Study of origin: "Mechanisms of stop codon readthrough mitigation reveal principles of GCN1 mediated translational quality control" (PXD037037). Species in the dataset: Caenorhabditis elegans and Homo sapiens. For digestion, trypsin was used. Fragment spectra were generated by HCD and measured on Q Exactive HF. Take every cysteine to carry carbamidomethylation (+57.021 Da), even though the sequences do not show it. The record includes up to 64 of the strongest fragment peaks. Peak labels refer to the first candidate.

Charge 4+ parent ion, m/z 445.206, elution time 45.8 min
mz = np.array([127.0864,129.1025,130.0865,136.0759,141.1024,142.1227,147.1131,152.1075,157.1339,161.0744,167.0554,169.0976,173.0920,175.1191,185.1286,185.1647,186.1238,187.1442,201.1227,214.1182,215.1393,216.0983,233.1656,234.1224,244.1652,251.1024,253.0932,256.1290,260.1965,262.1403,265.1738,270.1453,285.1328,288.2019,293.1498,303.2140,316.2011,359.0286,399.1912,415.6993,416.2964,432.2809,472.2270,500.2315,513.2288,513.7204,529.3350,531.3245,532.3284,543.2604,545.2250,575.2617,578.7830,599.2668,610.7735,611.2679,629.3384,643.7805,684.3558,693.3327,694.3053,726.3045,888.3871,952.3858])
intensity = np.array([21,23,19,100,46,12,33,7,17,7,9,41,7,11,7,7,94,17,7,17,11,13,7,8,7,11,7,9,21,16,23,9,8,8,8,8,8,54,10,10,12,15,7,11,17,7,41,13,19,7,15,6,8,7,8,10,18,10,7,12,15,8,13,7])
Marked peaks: 129.1025 y1-H2O; 130.0865 y1-NH3; 147.1131 y1; 186.1238 a2; 214.1182 b2; 262.1403 y2; 513.2288 y9-CH4SO++; 545.2250 y9++; 694.3053 y12-CH4SO++; 726.3045 y12++; 888.3871 y8-CH4SO; 952.3858 y8
Candidate: NVLTNFHAM(ox)SM(ox)THDK
Confidence: 0.99
Other possibilities: n/a
Theoretical neutral mass: 1776.7923 Da
Bonds covered: 6 of 14
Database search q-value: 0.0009
Organism: Caenorhabditis elegans
Stretches of unproven order: N1-V2, T4-F6, A8-H13